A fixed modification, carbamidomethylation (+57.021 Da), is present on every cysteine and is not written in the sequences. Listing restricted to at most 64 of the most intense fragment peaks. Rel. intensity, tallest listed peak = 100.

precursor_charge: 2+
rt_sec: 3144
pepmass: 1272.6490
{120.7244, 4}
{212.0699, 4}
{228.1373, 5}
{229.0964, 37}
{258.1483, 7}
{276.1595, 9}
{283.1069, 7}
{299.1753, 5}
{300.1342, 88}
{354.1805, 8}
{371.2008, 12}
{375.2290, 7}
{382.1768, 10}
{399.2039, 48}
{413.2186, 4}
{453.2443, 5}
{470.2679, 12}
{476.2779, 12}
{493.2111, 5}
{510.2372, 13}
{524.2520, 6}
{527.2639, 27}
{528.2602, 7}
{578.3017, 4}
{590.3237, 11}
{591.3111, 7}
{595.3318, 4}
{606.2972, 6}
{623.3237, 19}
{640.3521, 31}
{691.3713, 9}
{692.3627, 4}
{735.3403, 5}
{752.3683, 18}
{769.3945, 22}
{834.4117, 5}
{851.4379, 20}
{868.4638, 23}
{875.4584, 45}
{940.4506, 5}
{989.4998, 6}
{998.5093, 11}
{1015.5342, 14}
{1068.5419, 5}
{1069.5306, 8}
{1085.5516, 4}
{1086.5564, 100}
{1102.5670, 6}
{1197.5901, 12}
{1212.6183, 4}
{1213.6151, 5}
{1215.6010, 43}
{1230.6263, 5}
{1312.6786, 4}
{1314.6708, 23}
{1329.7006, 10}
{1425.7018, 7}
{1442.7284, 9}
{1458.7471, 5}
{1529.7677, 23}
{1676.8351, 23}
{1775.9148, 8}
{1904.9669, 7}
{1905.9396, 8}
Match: NNAVQIEVFSQVEPNPSTNTVEK - firm
Molecular formula: C109H174N30O40 | Precursor mass error: +13.0 ppm | Protein match: Aldehyde-alcohol dehydrogenase (adhE, A0AAW9JXB7) | Location: 515-537
Interpreted peaks: 212.07 b2-NH3 | 228.14 int(VQ) | 229.10 b2 | 258.15 y2-H2O | 276.16 y2 | 283.11 b3-NH3 | 299.18 int(AVQ) | 300.13 b3 | 375.23 y3 | 382.18 b4-NH3 | 399.20 b4 | 413.22 int(NAVQ) | 470.27 int(VQIE) | 476.28 y4 | 510.24 b5-NH3 | 527.26 b5 | 590.32 y5 | 623.32 b6-NH3 | 640.35 b6 | 691.37 y6 | 752.37 b7-NH3 | 769.39 b7 | 851.44 b8-NH3 | 868.46 b8 | 875.46 y8 | 989.50 y9 | 998.51 b9-NH3 | 1015.53 b9 | 1068.54 y10-H2O | 1069.53 y10-NH3 | 1086.56 y10 | 1102.57 b10 | 1197.59 y11-H2O | 1212.62 b11-H2O | 1213.62 b11-H2O iso1 | 1215.60 y11 | 1230.63 b11 | 1312.68 b12-NH3 | 1314.67 y12 | 1329.70 b12 | 1425.70 y13-NH3 | 1442.73 y13 | 1458.75 b13 | 1529.77 y14 | 1676.84 y15 | 1775.91 y16

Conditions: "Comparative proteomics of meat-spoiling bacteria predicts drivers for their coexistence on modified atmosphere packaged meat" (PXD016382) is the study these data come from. Recorded for this sample: material: bacterial cells; medium: meat simulation medium; time: exponential growth phase. Enzymatic digestion was performed using trypsin. Tandem mass spectra were obtained on Q Exactive HF-X by means of HCD fragmentation.